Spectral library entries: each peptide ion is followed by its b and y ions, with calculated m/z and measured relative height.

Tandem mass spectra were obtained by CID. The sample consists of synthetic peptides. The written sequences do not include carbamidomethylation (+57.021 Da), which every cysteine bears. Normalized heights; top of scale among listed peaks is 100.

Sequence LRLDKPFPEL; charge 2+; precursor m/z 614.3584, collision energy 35
261.145 : 2% (y2)
270.192 : 5% (b2)
313.703 : 1% (b5^2)
358.197 : 54% (y3)
362.229 : 3% (b6^2)
383.277 : 2% (b3)
423.224 : 1% (y7^2)
435.763 : 4% (b7^2)
484.290 : 7% (b8^2)
498.303 : 40% (b4)
505.266 : 5% (y4)
548.811 : 38% (b9^2)
557.816 : 49% (y9^2)
602.318 : 7% (y5)
626.398 : 24% (b5)
723.451 : 7% (b6)
730.413 : 10% (y6)
845.440 : 2% (y7)
870.520 : 100% (b7)
958.524 : 6% (y8)
967.572 : 1% (b8)
1096.615 : 1% (b9)
1114.625 : 1% (y9)

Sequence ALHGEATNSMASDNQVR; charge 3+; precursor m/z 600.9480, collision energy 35
175.119 : 5% (y1)
190.108 : 1% (b4^2)
258.648 : 1% (y4^2)
274.187 : 15% (y2)
290.148 : 1% (b6^2)
316.162 : 1% (y5^2)
322.187 : 4% (b3)
359.678 : 11% (y6^2)
379.209 : 1% (b4)
395.196 : 24% (y7^2)
397.693 : 3% (b8^2)
402.246 : 11% (y3)
441.209 : 22% (b9^2)
460.716 : 14% (y8^2)
504.232 : 6% (y9^2)
506.729 : 57% (b10^2)
508.251 : 8% (b5)
516.289 : 54% (y4)
542.248 : 90% (b11^2)
561.254 : 3% (y10^2)
579.289 : 7% (b6)
585.764 : 28% (b12^2)
631.316 : 29% (y5)
643.278 : 21% (b13^2)
647.296 : 1% (y12^2)
680.336 : 4% (b7)
700.299 : 13% (b14^2)
711.818 : 1% (y13^2)
718.348 : 86% (y6)
740.328 : 1% (y14^2)
764.328 : 30% (b15^2)
789.385 : 100% (y7)
794.379 : 10% (b8)
808.858 : 1% (y15^2)
813.862 : 81% (b16^2)
865.400 : 1% (y16^2)
881.411 : 26% (b9)
920.425 : 7% (y8)
1007.457 : 2% (y9)
1012.452 : 17% (b10)
1083.489 : 4% (b11)
1170.521 : 1% (b12)

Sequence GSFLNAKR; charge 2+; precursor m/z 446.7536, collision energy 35
145.061 : 2% (b2)
175.119 : 13% (y1)
292.129 : 19% (b3)
301.193 : 19% (y5^2)
303.214 : 10% (y2)
374.727 : 100% (y6^2)
405.213 : 7% (b4)
418.243 : 30% (y7^2)
488.294 : 97% (y4)
519.256 : 2% (b5)
590.293 : 4% (b6)
601.378 : 58% (y5)
718.388 : 1% (b7)
748.446 : 15% (y6)
835.478 : 1% (y7)

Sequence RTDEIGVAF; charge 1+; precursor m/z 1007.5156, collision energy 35
373.183 : 100% (b3)
502.226 : 52% (b4)
615.310 : 12% (b5)
672.331 : 24% (b6)
750.367 : 3% (y7)
771.400 : 64% (b7)
842.437 : 97% (b8)
851.415 : 2% (y8)

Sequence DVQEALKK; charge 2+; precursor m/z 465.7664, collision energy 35
147.113 : 14% (y1)
215.103 : 27% (b2)
230.168 : 1% (y4^2)
275.208 : 14% (y2)
343.161 : 11% (b3)
358.719 : 36% (y6^2)
388.292 : 13% (y3)
392.714 : 4% (b7^2)
408.253 : 100% (y7^2)
459.329 : 30% (y4)
472.204 : 5% (b4)
543.241 : 24% (b5)
588.372 : 58% (y5)
656.325 : 20% (b6)
716.430 : 92% (y6)
784.420 : 10% (b7)
815.499 : 1% (y7)

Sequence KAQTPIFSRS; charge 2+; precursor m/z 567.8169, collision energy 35
200.139 : 5% (b2)
262.151 : 3% (y2)
263.653 : 1% (b5^2)
305.171 : 1% (y5^2)
320.195 : 1% (b6^2)
328.198 : 3% (b3)
349.183 : 9% (y3)
404.222 : 2% (y7^2)
429.246 : 9% (b4)
437.245 : 22% (b8^2)
468.251 : 8% (y8^2)
496.251 : 16% (y4)
503.769 : 7% (y9^2)
515.296 : 100% (b9^2)
609.336 : 2% (y5)
639.382 : 6% (b6)
706.388 : 48% (y6)
786.451 : 22% (b7)
807.436 : 19% (y7)
873.483 : 2% (b8)
935.495 : 16% (y8)
1006.532 : 23% (y9)
1029.584 : 7% (b9)

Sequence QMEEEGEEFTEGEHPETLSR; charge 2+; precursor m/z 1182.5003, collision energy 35
375.235 : 1% (y3)
476.283 : 11% (y4)
518.192 : 1% (b4)
605.325 : 2% (y5)
628.299 : 1% (y11^2)
647.234 : 2% (b5)
701.833 : 1% (y12^2)
702.378 : 100% (y6)
704.256 : 2% (b6)
766.355 : 3% (y13^2)
830.876 : 4% (y14^2)
833.298 : 2% (b7)
839.437 : 52% (y7)
859.387 : 17% (y15^2)
880.341 : 1% (b15^2)
923.908 : 14% (y16^2)
962.341 : 2% (b8)
968.480 : 7% (y8)
988.429 : 14% (y17^2)
1025.501 : 52% (y9)
1095.444 : 1% (b19^2)
1109.409 : 3% (b9)
1118.471 : 10% (y19^2)
1154.544 : 17% (y10)
1210.457 : 2% (b10)
1255.591 : 24% (y11)
1339.500 : 2% (b11)
1396.521 : 2% (b12)
1402.660 : 17% (y12)
1525.563 : 5% (b13)
1531.702 : 14% (y13)
1660.745 : 2% (y14)
1662.622 : 14% (b14)
1717.766 : 12% (y15)
1759.675 : 1% (b15)
1846.809 : 3% (y16)
1888.718 : 1% (b16)
1975.852 : 1% (y17)
1989.766 : 1% (b17)

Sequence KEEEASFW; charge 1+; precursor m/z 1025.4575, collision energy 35
352.166 : 3% (y2)
387.187 : 3% (b3)
439.198 : 2% (y3)
510.235 : 3% (y4)
516.230 : 6% (b4)
587.267 : 16% (b5)
639.277 : 5% (y5)
674.299 : 22% (b6)
768.320 : 5% (y6)
821.368 : 100% (b7)
897.362 : 2% (y7)

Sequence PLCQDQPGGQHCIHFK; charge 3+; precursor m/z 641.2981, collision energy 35
211.144 : 4% (b2)
216.124 : 1% (y3^2)
294.181 : 6% (y2)
352.681 : 1% (y5^2)
371.175 : 10% (b3)
421.211 : 7% (y6^2)
431.240 : 9% (y3)
485.240 : 6% (y7^2)
499.233 : 5% (b4)
513.751 : 5% (y8^2)
542.261 : 9% (y9^2)
544.324 : 7% (y4)
590.788 : 27% (y10^2)
614.260 : 30% (b5)
654.817 : 5% (y11^2)
704.355 : 4% (y5)
712.330 : 17% (y12^2)
742.319 : 7% (b6)
746.327 : 7% (b13^2)
776.360 : 16% (y13^2)
814.856 : 28% (b14^2)
841.414 : 9% (y6)
856.375 : 100% (y14^2)
888.391 : 23% (b15^2)
896.393 : 15% (b8)
912.917 : 25% (y15^2)
953.415 : 2% (b9)
969.472 : 1% (y7)
1026.494 : 4% (y8)
1081.473 : 6% (b10)
1083.515 : 4% (y9)
1180.568 : 9% (y10)
1308.627 : 1% (y11)
1491.647 : 1% (b13)